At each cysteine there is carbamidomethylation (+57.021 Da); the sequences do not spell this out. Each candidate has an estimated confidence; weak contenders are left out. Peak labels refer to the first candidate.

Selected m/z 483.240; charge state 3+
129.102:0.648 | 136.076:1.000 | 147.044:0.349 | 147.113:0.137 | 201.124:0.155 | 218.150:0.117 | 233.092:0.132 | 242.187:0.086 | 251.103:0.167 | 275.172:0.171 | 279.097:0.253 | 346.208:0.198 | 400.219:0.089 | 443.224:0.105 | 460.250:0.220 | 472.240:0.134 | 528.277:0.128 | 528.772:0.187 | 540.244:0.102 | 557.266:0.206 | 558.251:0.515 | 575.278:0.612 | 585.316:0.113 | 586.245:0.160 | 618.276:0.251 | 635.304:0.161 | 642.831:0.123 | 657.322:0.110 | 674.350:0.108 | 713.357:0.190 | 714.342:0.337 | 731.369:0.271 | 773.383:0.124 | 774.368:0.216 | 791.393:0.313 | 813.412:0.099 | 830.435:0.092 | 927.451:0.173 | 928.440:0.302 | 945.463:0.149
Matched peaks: no assignments
Candidates: no confident match
Precursor neutral mass: 1446.698 Da

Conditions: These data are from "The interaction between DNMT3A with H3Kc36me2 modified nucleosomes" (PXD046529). The sample is from Homo sapiens. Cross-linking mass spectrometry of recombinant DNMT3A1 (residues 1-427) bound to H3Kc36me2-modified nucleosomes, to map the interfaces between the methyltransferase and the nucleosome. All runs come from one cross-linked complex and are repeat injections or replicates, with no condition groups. Conditions of this sample: material: recombinant DNMT3A1 (1-427) in complex with H3Kc36me2 nucleosomes; treatment: EDC/sulfo-NHS cross-linking; extract: gel bands above DNMT3A1 1-427, tryptic digest. Proteins were cut into peptides with trypsin. What were the spectra measured on? Orbitrap Fusion Lumos.